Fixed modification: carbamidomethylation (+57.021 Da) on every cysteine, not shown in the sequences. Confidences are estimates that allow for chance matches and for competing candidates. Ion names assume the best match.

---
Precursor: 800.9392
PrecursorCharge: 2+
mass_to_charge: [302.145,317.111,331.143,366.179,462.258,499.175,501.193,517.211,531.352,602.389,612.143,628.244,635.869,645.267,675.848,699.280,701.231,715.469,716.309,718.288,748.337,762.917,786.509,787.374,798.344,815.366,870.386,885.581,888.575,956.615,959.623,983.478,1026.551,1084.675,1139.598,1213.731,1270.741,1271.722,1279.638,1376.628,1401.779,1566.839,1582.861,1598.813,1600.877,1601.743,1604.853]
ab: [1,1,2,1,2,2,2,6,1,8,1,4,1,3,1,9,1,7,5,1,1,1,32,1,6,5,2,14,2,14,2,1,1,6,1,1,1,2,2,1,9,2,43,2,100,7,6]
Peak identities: [(531.352, "y4"), (602.389, "y5 +A"), (715.469, "y6 +L"), (786.509, "y7 +A"), (885.581, "y8 +V"), (956.615, "y9 +A"), (1084.675, "y10 +Q"), (1213.731, "y11 +E"), (1270.741, "y12 +G"), (635.869, "y12++"), (1401.779, "y13 +M"), (331.143, "b3 +QAM"), (517.211, "b5 +GE"), (645.267, "b6 +Q"), (716.309, "b7 +A"), (815.366, "b8 +V"), (628.244, "b6-NH3"), (699.280, "b7-NH3"), (798.344, "b8-NH3"), (787.374, "a8"), (1600.877, "prec")]
Best hit: QAMGEQAVALAK(+86.04)AVK (very likely)
Molecular formula: C69H121N19O22S
Theoretical neutral mass: 1599.8654 Da
Precursor error: -1.0 ppm
Share of listed intensity explained: 73%
From protein: Propionyl-CoA carboxylase alpha chain, mitochondrial (Pcca, Q91ZA3)
Organism: Mus musculus
Observed mass: 1599.864 Da

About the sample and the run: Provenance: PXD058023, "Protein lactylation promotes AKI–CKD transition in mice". The sample is from Mus musculus. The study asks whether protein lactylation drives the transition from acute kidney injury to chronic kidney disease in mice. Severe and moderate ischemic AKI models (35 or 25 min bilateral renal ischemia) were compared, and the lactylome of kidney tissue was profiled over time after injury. The sample: material: kidney. The digest was prepared with trypsin. Instrument: timsTOF Pro. Note that fragments of known charge are reported as if singly charged.